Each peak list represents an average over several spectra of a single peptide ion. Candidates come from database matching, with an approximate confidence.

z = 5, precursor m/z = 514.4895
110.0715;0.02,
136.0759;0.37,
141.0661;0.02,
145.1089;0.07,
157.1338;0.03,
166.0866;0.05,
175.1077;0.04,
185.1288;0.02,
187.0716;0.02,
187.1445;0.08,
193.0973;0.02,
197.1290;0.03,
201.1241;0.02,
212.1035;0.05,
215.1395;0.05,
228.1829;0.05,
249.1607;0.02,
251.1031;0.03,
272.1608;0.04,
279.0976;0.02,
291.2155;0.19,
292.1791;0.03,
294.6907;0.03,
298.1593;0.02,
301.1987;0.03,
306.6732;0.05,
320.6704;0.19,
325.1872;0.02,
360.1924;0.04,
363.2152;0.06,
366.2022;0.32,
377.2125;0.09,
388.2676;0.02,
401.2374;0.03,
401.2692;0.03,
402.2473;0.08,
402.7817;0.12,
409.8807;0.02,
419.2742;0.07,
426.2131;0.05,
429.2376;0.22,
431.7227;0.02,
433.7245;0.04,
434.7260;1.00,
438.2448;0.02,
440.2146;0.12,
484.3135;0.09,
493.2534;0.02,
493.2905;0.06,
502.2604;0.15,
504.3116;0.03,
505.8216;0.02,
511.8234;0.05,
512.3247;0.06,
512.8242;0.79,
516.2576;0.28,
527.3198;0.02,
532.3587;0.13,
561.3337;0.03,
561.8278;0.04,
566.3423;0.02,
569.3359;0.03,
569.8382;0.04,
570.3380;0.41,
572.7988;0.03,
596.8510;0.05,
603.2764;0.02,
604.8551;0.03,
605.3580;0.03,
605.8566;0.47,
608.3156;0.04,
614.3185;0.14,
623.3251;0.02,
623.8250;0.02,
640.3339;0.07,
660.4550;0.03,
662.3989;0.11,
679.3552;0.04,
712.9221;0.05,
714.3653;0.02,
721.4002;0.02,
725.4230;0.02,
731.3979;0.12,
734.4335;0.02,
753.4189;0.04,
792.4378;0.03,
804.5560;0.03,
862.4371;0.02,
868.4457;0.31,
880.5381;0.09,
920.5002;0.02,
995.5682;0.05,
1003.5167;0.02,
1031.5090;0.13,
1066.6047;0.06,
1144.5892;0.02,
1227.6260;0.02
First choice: [iTRAQ4plex]-FHPNIDYLTLADGYK[iTRAQ4plex]LQK[iTRAQ4plex], 99%
Modifications: an iTRAQ 4-plex tag on the N-terminus, an iTRAQ 4-plex tag on K15 and an iTRAQ 4-plex tag on K18
Molecular formula: C112[13C]9H186N27[15N]3O31
Explained intensity: 77%
Backbone bonds with an ion: 16 of 17
What each peak is: 110.0715 immonium H; 136.0759 immonium Y; 145.1089 tag ion; 157.1338 internal LA-CO; 185.1288 internal LA; 187.0716 internal AD; 187.1445 internal LT-CO; 197.1290 internal LT-H2O; 212.1035 internal PN; 215.1395 internal LT; 251.1031 internal DY-CO; 279.0976 internal DY; 291.2155 y1+; 292.1791 b1+; 320.6704 b4++; 325.1872 internal PNI; 377.2125 b5++; 401.2692 y2-H2O+; 402.2473 y2-NH3+; 402.7817 y4++; 419.2742 y2+; 426.2131 b6-NH3++; 429.2376 b2+; 434.7260 b6++; 440.2146 internal PNID; 484.3135 y5++; 493.2905 internal GYK[iTRAQ4plex]; 504.3116 y6-NH3++; 512.8242 y6++; 516.2576 b7++; 532.3587 y3+; 561.3337 y7-H2O++; 561.8278 y7-NH3++; 570.3380 y7++; 572.7988 b8++; 596.8510 y8-H2O++; 603.2764 internal PNIDY; 605.8566 y8++; 608.3156 internal DGYK[iTRAQ4plex]; 614.3185 b9-H2O++; 623.3251 b9++; 623.8250 b9++ isotope; 640.3339 b4+; 662.3989 y9++; 712.9221 y10++; 725.4230 a5+; 753.4189 b5+; 804.5560 y4+; 868.4457 b6+; 1003.5167 a7+; 1031.5090 b7+; 1144.5892 b8+; 1227.6260 b9-H2O+

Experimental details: The sample was sourced from Plasmodium falciparum. Spectra were acquired by HCD fragmentation.